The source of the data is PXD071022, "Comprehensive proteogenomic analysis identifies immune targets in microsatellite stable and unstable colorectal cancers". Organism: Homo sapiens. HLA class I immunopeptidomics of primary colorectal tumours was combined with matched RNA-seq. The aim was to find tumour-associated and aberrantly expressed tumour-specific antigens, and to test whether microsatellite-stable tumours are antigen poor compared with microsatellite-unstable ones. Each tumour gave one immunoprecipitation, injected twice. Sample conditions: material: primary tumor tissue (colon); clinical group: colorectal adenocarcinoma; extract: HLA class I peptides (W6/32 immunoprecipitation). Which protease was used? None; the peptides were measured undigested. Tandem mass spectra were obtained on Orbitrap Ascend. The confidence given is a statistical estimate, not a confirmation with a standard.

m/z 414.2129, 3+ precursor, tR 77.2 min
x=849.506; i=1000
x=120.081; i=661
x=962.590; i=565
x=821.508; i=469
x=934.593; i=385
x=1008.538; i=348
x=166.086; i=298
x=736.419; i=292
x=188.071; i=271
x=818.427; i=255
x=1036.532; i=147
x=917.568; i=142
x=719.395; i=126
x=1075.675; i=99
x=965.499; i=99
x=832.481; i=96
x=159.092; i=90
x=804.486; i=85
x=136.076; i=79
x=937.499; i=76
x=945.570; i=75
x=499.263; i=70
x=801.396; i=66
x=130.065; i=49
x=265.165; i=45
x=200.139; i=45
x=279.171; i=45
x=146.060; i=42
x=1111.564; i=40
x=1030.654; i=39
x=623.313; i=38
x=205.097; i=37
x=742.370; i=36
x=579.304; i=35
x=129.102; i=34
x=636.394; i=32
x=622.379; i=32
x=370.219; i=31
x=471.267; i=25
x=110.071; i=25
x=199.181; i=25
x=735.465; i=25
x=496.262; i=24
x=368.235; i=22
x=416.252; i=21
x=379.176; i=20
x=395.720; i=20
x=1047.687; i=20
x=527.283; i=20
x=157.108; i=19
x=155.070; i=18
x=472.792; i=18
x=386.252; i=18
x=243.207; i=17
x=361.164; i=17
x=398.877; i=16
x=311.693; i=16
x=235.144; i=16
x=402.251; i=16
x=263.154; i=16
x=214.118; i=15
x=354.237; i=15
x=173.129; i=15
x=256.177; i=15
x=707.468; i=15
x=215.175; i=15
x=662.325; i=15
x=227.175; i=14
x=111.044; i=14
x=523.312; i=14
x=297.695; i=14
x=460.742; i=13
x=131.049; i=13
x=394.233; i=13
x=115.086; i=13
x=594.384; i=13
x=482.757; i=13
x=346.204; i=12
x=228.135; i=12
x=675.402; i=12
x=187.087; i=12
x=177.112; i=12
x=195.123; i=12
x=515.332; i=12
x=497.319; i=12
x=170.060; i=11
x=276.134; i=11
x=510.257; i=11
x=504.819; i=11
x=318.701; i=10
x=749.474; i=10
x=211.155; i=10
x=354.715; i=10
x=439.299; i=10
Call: RVNEYRFAW
Est. probability: 0.99
Modifications: none | Elemental formula: C58H81N17O14 | Precursor error: +1.6 ppm | Explained intensity: 29% | Bond coverage: 7 of 8 | Protein's organism: Homo sapiens | Observed mass: 1239.617 Da
Explained peaks: 120.08 b2-NH3^2; 1008.54 a8; 818.43 b6; 1036.53 b8; 965.50 b7; 159.09 imm(W); 136.08 imm(Y); 937.50 a7; 499.26 b4; 801.40 b6-NH3; 205.10 y1; 742.37 y5; 579.30 y4; 370.22 b3; 471.27 a4; 256.18 b2; 662.33 b5; 187.09 y1-H2O; 276.13 y2; 510.26 b8-NH3^2
Another precursor seems to contribute: KTRHVNILLF [z=3] - 166.09 y1; 279.17 y2; 386.25 b3; 523.31 b4; 622.38 b5; 736.42 b6; 849.51 b7; 962.59 b8; 1075.68 b9